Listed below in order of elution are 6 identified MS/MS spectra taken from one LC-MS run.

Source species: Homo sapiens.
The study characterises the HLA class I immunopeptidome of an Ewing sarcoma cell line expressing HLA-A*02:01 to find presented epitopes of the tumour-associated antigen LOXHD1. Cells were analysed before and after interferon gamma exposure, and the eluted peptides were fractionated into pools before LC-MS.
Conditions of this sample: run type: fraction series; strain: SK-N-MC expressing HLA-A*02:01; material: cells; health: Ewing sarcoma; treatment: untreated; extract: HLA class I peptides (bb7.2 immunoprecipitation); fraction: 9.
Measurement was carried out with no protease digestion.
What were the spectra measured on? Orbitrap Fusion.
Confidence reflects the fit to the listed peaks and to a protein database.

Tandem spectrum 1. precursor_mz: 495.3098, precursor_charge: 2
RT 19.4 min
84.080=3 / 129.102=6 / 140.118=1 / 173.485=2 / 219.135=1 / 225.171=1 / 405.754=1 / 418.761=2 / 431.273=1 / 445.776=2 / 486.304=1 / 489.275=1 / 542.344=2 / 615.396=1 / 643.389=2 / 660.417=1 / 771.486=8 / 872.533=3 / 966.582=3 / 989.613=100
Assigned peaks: 219.135 is y2; 542.344 is b5; 643.389 is b6; 771.486 is b7; 872.533 is b8; 615.396 is a6; 486.304 is prec-H2O++; 989.613 is prec; 84.080 is immonium K-NH3
Plausible peptides:
#1 RLSGKTKTV (0.90)

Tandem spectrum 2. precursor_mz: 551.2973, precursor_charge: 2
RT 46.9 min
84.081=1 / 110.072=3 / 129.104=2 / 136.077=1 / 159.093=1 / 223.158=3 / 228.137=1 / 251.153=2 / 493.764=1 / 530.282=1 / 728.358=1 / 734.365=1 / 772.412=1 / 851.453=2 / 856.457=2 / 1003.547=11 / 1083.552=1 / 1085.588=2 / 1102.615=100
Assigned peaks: 851.453 is y7; 251.153 is b2; 728.358 is b6; 856.457 is b7; 223.158 is a2; 84.081 is immonium K-NH3; 110.072 is immonium H; 136.077 is immonium Y; 159.093 is immonium W
Plausible peptides:
#1 HIAGYWKQV (0.90)

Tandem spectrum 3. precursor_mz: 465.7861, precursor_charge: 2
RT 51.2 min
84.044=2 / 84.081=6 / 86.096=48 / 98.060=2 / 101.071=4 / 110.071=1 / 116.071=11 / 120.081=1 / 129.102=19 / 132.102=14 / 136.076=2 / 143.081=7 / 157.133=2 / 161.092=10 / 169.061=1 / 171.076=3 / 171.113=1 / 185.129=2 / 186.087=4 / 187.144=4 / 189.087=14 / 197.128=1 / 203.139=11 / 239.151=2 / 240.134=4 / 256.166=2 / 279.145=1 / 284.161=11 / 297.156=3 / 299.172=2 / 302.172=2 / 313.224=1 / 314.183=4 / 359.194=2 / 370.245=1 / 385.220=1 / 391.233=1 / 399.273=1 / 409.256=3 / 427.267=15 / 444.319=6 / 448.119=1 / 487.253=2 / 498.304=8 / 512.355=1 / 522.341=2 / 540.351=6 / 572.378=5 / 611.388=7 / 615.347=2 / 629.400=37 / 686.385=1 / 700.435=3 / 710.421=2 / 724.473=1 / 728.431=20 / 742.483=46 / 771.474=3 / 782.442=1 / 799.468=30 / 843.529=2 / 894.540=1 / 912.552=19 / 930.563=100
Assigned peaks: 132.102 is y1; 203.139 is y2; 444.319 is y4; 572.378 is y5; 629.400 is y6; 742.483 is y7; 843.529 is y8; 189.087 is b2; 302.172 is b3; 359.194 is b4; 487.253 is b5; 615.347 is b6; 728.431 is b7; 799.468 is b8; 185.129 is y2-H2O; 171.076 is b2-H2O; 284.161 is b3-H2O; 299.172 is b6-H2O++; 710.421 is b7-H2O; 782.442 is b8-NH3; 391.233 is b8-H2O++; 161.092 is a2; 700.435 is a7; 771.474 is a8; 930.563 is prec; 171.113 is int IG; 186.087 is int GQ; 313.224 is int KIA; 314.183 is int GQK; 370.245 is int QKI; 427.267 is int IGQK; 84.044 is immonium Q-NH3; 84.081 is immonium K-NH3; 86.096 is immonium L/I; 101.071 is immonium Q
Plausible peptides:
#1 STIGQKIAL (0.99)

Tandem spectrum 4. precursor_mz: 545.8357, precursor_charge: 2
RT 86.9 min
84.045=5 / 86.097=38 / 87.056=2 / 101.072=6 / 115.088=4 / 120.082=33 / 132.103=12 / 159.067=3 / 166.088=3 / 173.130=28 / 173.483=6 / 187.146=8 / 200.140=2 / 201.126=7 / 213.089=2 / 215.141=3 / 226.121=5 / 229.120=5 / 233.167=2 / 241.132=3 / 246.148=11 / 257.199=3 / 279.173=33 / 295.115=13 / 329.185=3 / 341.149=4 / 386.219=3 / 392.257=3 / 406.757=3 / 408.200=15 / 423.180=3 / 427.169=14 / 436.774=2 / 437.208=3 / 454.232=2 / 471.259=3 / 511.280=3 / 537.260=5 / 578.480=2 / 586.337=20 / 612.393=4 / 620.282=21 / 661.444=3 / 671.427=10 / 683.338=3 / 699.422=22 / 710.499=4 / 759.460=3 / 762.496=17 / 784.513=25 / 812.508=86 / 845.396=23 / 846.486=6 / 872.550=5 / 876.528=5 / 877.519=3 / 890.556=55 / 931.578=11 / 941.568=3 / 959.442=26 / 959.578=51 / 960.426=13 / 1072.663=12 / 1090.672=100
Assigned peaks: 132.103 is y1; 279.173 is y2; 392.257 is y3; 661.444 is y5; 762.496 is y6; 890.556 is y7; 201.126 is b2; 329.185 is b3; 586.337 is b5; 699.422 is b6; 812.508 is b7; 406.757 is b7++; 959.578 is b8; 872.550 is y7-H2O; 436.774 is y7-H2O++; 941.568 is b8-H2O; 173.130 is a2; 671.427 is a6; 784.513 is a7; 931.578 is a8; 1090.672 is prec; 386.219 is int QTR; 84.045 is immonium Q-NH3; 86.097 is immonium L/I; 101.072 is immonium Q; 120.082 is immonium F
Plausible peptides:
#1 SLQTRLIFL (0.99)

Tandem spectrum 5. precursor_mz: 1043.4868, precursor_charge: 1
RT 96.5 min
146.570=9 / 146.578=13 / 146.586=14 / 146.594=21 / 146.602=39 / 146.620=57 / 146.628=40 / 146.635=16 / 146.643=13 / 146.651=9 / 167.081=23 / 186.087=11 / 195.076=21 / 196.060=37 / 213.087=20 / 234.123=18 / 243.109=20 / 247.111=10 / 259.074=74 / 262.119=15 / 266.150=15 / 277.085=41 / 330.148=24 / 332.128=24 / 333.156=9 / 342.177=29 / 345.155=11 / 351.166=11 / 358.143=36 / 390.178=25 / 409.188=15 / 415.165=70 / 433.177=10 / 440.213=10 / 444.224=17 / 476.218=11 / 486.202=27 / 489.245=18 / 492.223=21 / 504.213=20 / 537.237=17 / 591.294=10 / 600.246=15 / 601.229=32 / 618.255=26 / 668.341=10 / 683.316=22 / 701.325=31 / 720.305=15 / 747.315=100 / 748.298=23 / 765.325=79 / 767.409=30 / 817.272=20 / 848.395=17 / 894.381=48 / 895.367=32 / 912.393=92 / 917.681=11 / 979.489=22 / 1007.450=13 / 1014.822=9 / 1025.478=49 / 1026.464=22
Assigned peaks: 668.341 is y6; 767.409 is y7; 277.085 is b2; 433.177 is b4; 504.213 is b5; 618.255 is b6; 765.325 is b7; 912.393 is b8; 213.087 is b2-CH4SO; 415.165 is b4-H2O; 440.213 is b5-CH4SO; 486.202 is b5-H2O; 600.246 is b6-H2O; 601.229 is b6-NH3; 701.325 is b7-CH4SO; 747.315 is b7-H2O; 748.298 is b7-NH3; 848.395 is b8-CH4SO; 894.381 is b8-H2O; 895.367 is b8-NH3; 476.218 is a5; 979.489 is prec-CH4SO; 1025.478 is prec-H2O; 1026.464 is prec-NH3; 186.087 is int AN; 234.123 is int NF-CO; 243.109 is int GAN; 247.111 is int M(ox)V; 262.119 is int NF; 333.156 is int ANF; 342.177 is int VGAN; 390.178 is int GANF; 409.188 is int NFF
Plausible peptides:
#1 EM(ox)VGANFFL (0.99)

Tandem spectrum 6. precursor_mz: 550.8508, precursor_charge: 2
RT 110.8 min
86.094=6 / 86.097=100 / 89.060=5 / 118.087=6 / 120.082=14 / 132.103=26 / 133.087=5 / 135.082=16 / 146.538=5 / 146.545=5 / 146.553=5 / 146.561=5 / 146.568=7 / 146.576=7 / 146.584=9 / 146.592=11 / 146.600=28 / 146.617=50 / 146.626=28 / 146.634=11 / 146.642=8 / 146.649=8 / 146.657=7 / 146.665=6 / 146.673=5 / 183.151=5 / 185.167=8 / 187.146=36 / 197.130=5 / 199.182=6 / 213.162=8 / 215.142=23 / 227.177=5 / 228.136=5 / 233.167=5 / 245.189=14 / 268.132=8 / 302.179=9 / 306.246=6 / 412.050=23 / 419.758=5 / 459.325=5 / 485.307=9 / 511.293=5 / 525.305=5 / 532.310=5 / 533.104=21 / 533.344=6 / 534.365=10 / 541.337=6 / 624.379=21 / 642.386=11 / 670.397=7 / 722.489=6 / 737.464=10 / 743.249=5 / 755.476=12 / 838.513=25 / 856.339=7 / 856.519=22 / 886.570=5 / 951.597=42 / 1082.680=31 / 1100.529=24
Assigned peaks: 132.103 is y1; 245.189 is y2; 459.325 is y4; 886.570 is y9; 215.142 is b2; 642.386 is b7; 755.476 is b8; 856.519 is b9; 227.177 is y2-H2O; 197.130 is b2-H2O; 525.305 is b6-H2O; 624.379 is b7-H2O; 737.464 is b8-H2O; 838.513 is b9-H2O; 951.597 is b10-H2O; 187.146 is a2; 185.167 is int VL-CO; 213.162 is int VL; 86.097 is immonium L/I
Plausible peptides:
#1 TILGSAVLTLL (0.99)